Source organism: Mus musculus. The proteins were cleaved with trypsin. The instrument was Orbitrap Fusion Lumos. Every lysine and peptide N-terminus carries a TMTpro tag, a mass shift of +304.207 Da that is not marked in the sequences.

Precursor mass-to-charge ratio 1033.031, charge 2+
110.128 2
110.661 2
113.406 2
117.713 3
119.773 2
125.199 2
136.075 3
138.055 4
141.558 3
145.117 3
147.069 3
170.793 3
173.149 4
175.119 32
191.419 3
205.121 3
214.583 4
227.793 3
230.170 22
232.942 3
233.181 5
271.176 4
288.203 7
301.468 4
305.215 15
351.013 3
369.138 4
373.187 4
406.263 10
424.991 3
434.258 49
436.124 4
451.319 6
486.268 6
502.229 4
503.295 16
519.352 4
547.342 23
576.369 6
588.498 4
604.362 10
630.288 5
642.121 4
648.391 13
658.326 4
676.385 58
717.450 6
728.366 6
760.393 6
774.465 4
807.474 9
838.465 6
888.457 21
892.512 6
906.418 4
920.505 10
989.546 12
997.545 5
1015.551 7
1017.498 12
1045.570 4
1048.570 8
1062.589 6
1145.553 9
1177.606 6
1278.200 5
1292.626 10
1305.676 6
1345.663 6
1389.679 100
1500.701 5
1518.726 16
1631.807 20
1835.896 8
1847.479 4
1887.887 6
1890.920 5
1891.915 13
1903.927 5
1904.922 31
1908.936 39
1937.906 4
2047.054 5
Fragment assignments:
- y1, 175.119
- y2-NH3, 271.176
- y2, 288.203
- tag ion, 305.215
- internal-PFQ, 373.187
- a1, 406.263
- b1, 434.258
- y4-NH3, 486.268
- internal-EPFQ, 502.229
- y4, 503.295
- a2, 519.352
- b2, 547.342
- internal-PFQEQ, 630.288
- a3, 648.391
- b3, 676.385
- y6, 760.393
- y7, 888.457
- a5, 892.512
- b5, 920.505
- y8, 1017.498
- b6, 1048.570
- y9, 1145.553
- b7, 1177.606
- y10, 1292.626
- b8, 1305.676
- y11, 1389.679
- y12-H2O, 1500.701
- y12, 1518.726
- y13, 1631.807
- b13, 1890.920
First choice: ELEPFQEQQENTIR
ID confidence: very strong, 99%
PTMs: only the fixed ones
Backbone bonds with an ion: 11 of 13
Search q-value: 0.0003
Source protein: Tumor necrosis factor receptor superfamily member 14 (Tnfrsf14, Q80WM9)
Protein positions: 244-257
Protein's organism: Mus musculus
Measured neutral mass: 2064.047 Da
Residues the ladder does not order: Q9-E10, N11-T12